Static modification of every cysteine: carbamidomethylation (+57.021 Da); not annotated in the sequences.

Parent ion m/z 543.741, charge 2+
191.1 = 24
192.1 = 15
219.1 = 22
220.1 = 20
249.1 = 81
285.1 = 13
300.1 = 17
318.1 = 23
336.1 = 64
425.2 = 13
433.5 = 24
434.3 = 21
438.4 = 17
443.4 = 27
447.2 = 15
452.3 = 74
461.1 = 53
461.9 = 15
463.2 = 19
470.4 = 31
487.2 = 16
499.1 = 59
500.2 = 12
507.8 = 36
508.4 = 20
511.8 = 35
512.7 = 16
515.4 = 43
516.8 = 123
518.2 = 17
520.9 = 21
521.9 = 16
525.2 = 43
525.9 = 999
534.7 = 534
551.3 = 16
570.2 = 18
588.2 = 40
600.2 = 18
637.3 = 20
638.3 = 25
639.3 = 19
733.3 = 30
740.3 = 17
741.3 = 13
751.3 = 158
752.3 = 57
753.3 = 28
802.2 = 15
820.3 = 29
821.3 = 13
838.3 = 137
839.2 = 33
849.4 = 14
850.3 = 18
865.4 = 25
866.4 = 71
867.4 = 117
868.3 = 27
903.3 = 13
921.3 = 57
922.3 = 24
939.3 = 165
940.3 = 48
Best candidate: FHTTTYSTE
How sure: confident, 99%
Modifications: none
Formula: C48H67N11O18
Calculated monoisotopic mass: 1085.4666 Da
Explained intensity: 37%
Backbone bonds with an ion: 3 of 8
Neutral mass: 1085.467 Da
Specificity: one end was not made by the enzyme
Order not fixed by the main ion series: F1-T5, T8-E9
Fragment assignments: prec-H2O++ at 534.7 | y8 or b8 at 939.3 | b6 at 751.3 | b7 at 838.3 | y2 at 249.1 | y3 at 336.1 | y4 at 499.1 | b6 isotope at 752.3 | b5 at 588.2 | b7 isotope at 839.2 | b6-H2O at 733.3 | b7-H2O at 820.3 | y3-H2O at 318.1 | b7-H2O isotope at 821.3 | y4 isotope at 500.2

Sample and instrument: Note that the data were acquired on Orbitrap Fusion ETD with CID fragmentation. MS2 resolution: low (0.5 m/z tolerance). The peptides are synthetic standards.